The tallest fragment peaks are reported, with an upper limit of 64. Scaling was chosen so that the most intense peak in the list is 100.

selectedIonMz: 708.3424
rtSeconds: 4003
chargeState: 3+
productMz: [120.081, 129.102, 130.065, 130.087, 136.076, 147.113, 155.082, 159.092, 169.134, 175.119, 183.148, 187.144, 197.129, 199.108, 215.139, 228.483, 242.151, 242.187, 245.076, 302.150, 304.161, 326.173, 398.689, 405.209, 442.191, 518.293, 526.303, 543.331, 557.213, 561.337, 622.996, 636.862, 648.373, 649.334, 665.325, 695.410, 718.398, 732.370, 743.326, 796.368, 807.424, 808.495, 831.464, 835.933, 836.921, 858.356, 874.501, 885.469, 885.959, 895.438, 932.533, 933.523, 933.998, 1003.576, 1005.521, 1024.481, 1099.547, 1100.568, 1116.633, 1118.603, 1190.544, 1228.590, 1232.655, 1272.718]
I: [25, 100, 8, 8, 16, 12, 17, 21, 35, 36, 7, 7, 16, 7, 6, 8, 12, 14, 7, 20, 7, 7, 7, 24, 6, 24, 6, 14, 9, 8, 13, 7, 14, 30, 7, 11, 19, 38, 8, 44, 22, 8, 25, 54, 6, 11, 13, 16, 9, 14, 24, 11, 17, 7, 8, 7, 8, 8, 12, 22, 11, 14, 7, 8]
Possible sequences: {"KLPGFPTQDDEVM(ox)MLTER": "75%", "KLPGFPTQDDEVMM(ox)LTER": "25%"}
Same sequence; the site is what is uncertain.
From protein: Probable ATP-dependent RNA helicase DDX47 (DDX47, Q9H0S4)
Species: Homo sapiens
Precursor neutral mass: 2122.005 Da
Assigned peaks (first sequence):
ion	m/z
y1	175.119
y2	304.161
y3	405.209
y4	518.293
y5	649.334
y6	796.368
y6²⁺	398.689
y7	895.438
y8	1024.481
b2	242.187
b5	543.331
b10	1099.547
b11	1228.590
y6-CH4SO	732.370
y10-CH4SO	1190.544
b5-NH3	526.303
int PGF	302.150
int PTQD	442.191
imm. F	120.081

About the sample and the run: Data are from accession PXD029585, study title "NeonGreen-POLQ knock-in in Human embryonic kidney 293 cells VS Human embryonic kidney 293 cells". Organism(s): Homo sapiens. Conditions of this sample: strain: HEK-293T; material: nuclear extract; extract: mNeonGreen-Trap immunoprecipitation. Digest: trypsin. Acquired on Orbitrap Exploris 480 with HCD.